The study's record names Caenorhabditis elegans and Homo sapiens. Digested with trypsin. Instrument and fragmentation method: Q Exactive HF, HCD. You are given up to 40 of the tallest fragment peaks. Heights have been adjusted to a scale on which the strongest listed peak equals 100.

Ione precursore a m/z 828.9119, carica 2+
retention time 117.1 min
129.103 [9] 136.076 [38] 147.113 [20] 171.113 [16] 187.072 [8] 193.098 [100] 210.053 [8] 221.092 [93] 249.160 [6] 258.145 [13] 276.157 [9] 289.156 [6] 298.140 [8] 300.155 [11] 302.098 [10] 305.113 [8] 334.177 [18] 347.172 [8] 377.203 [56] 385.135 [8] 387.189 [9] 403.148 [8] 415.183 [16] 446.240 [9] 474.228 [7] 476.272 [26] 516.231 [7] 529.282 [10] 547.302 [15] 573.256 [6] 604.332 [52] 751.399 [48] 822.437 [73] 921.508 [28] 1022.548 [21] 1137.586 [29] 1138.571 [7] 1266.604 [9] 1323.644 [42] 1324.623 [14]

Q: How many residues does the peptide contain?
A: The peptide is 16 residues long.

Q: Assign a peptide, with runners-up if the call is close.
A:
  GYLGEDTVAFGAVTEK - confident, 99%

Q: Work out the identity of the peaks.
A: 129.103 = y1-H2O; 136.076 = Imm-Y; 147.113 = y1; 171.113 = LG internal; 187.072 = GE internal; 193.098 = a2; 221.092 = b2; 258.145 = y2-H2O; 276.157 = y2; 300.155 = LGE internal; 302.098 = GED internal; 334.177 = b3; 347.172 = AFGA internal; 377.203 = y3; 387.189 = DTVA internal; 403.148 = GEDT internal; 415.183 = LGED internal; 476.272 = y4; 604.332 = y6; 751.399 = y7; 822.437 = y8; 921.508 = y9; 1022.548 = y10; 1137.586 = y11; 1323.644 = y13

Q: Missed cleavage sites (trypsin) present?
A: No missed sites.

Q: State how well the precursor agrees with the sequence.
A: The error is +3.0 ppm, given a calculated m/z of 828.9094.

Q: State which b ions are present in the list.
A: b2 and b3.